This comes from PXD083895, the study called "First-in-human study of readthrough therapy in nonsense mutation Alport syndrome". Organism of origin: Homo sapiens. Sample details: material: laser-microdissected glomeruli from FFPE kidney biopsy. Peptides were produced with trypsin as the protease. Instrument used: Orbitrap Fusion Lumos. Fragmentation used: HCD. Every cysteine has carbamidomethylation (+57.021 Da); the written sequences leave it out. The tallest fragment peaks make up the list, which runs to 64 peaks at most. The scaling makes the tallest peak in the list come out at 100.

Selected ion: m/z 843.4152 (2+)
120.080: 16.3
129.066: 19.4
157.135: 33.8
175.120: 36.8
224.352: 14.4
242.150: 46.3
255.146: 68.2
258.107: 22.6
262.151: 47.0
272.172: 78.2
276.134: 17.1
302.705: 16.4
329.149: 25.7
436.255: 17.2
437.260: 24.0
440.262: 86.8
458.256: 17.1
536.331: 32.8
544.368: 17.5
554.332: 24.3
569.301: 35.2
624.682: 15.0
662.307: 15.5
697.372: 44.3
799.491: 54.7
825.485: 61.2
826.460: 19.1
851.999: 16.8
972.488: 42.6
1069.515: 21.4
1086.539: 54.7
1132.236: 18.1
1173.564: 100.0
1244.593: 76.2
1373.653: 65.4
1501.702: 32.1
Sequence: ALGAEASNFQQEPAPR
Confidence: high
PTMs: none; Share of listed intensity explained: 67%; Backbone bonds with an ion: 12 of 15; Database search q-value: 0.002; From protein: Synaptopodin (SYNPO, Q8N3V7); Position in protein: 666-681; Residues whose order the peaks leave open: A1-L2, F9-Q10, P13-A14
Peaks accounted for: 175.12 y1 | 272.17 y2 | 440.26 y4 | 569.30 y5 | 697.37 y6 | 972.49 y8 | 1086.54 y9 | 1173.56 y10 | 1244.59 y11 | 1373.65 y12 | 1501.70 y14 | 242.15 b3 | 255.15 y2-NH3 | 1069.52 y9-NH3 | 157.14 a2 | 129.07 int(GA) | 258.11 int(QE) | 276.13 int(FQ) | 120.08 immonium F